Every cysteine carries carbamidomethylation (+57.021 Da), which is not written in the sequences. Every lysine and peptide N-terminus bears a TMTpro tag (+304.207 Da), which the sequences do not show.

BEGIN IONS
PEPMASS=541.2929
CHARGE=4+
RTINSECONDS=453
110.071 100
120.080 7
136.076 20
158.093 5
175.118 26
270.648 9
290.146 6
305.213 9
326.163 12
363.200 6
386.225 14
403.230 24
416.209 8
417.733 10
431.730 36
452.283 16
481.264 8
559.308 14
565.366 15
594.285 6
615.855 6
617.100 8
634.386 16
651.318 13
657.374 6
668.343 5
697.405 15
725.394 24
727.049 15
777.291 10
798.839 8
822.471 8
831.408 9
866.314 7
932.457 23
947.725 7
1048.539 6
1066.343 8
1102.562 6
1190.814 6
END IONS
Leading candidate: FICHVVGITYQHIDR
Assignment confidence: near certain
Modifications: only the fixed ones; Theoretical neutral mass: 2161.1427 Da; Error: -0.1 ppm; Explained intensity: 76%; Cleavages seen: 14 of 14; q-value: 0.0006; Taxon: Homo sapiens; Observed mass: 2161.142 Da; Order not shown by the fragments: none
Ion assignments: Imm-H 110.07, b4++ 431.73, y1 175.12, y3 403.23, b3 725.39, y7 932.46, Imm-Y 136.08, b1 452.28, b2 565.37, a3 697.41, b7++ 559.31, y5-NH3 651.32, y5-NH3++ 326.16, whole tag 305.21, y6 831.41, y4++ 270.65, b5++ 481.26, y6++ 416.21, Imm-F 120.08, y9 1102.56, b9-H2O++ 657.37, b8++ 615.86, y2 290.15, y1-NH3 158.09, y5 668.34

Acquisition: Species of origin: Homo sapiens. For digestion, trypsin was used. Fragment spectra were generated by HCD and measured on Orbitrap Astral.